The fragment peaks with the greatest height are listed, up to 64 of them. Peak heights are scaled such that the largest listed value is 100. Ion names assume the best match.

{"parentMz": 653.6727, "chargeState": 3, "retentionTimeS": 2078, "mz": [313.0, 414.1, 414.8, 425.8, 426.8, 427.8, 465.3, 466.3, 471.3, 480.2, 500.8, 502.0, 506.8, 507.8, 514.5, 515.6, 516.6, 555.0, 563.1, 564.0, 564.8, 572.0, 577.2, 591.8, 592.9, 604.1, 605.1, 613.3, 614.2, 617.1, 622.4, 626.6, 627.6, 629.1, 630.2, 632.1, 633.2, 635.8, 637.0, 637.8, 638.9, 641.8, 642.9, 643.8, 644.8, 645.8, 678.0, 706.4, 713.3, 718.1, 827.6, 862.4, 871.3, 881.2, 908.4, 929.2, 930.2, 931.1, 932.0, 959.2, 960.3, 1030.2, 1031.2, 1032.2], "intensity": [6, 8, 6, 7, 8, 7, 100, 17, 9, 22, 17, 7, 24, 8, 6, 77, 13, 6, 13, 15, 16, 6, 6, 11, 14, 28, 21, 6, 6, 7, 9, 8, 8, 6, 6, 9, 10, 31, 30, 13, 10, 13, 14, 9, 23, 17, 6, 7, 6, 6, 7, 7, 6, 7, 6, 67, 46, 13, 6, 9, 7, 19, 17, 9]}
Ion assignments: b3 313.0, b4 414.1, y9^2+ 465.3, b10^2+ 480.2, y10^2+ or b5 500.8, b11-H2O^2+ 506.8, b11^2+ 515.6, b12^2+ 564.0, y12^2+ 564.8, y6 604.1, b6 629.1, y9 929.2, y9 iso1 930.2, b10 959.2, b11 1030.2
Top hit: AQLTSQTTGAAPVEGETVAK (90%)
Formula: C82H139N23O32; Precursor error: +0.3 ppm; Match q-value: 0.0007; Measured neutral mass: 1957.996 Da

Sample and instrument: Protease for the digest: trypsin. The data were collected using CID fragmentation. MS2 resolution: low (0.5 m/z tolerance).